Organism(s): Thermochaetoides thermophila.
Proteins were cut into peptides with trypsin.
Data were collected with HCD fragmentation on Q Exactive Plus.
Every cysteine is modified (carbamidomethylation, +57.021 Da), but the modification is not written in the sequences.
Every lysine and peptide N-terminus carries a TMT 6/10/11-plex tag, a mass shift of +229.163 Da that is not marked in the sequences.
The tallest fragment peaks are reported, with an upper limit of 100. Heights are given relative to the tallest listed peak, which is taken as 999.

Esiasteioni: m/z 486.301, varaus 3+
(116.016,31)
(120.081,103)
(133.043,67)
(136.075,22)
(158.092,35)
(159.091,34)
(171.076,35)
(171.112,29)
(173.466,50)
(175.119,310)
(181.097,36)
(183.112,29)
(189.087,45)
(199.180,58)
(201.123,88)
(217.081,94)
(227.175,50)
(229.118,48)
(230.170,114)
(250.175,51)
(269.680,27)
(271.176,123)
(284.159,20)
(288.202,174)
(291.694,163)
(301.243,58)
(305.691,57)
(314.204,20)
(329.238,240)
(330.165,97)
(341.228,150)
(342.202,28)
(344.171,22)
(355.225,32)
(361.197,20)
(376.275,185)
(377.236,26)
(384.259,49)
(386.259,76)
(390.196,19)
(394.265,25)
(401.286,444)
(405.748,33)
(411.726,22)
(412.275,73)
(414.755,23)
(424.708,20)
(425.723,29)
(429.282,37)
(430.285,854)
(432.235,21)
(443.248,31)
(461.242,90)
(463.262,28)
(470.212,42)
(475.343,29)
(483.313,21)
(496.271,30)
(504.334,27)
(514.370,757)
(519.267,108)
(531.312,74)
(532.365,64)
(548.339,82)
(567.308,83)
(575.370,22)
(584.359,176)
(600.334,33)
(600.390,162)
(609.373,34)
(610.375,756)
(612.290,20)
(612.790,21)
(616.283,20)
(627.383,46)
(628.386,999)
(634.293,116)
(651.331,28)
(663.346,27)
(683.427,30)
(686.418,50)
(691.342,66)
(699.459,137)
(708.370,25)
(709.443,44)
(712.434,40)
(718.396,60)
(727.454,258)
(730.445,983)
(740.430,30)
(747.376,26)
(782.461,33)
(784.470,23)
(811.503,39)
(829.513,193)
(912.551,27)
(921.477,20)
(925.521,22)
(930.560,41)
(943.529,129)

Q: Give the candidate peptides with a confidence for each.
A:
1. VTPTVTDIIIR (confidence 0.99)

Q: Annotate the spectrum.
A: 628.386 = b4; 730.445 = y6; 430.285 = b2; 514.370 = y4; 610.375 = b4-H2O; 401.286 = y3; 175.119 = y1; 727.454 = b5; 329.238 = b1; 829.513 = y7; 288.202 = y2; 600.390 = a4; 699.459 = a5; 943.529 = b7; 271.176 = y2-NH3; 230.170 = cleaved tag; 330.165 = internal TDI; 217.081 = internal TD; 201.123 = internal TV; 412.275 = b2-H2O; 199.180 = internal II-CO; 301.243 = a1; 227.175 = internal II; 384.259 = y3-NH3; 229.118 = internal DI; 189.087 = internal TD-CO; 709.443 = b5-H2O; 930.560 = y8; 712.434 = y6-H2O; 811.503 = y7-H2O; 158.092 = y1-NH3; 443.248 = internal TDII; 183.112 = internal TV-H2O; 342.202 = internal DII; 912.551 = y8-H2O; 925.521 = b7-H2O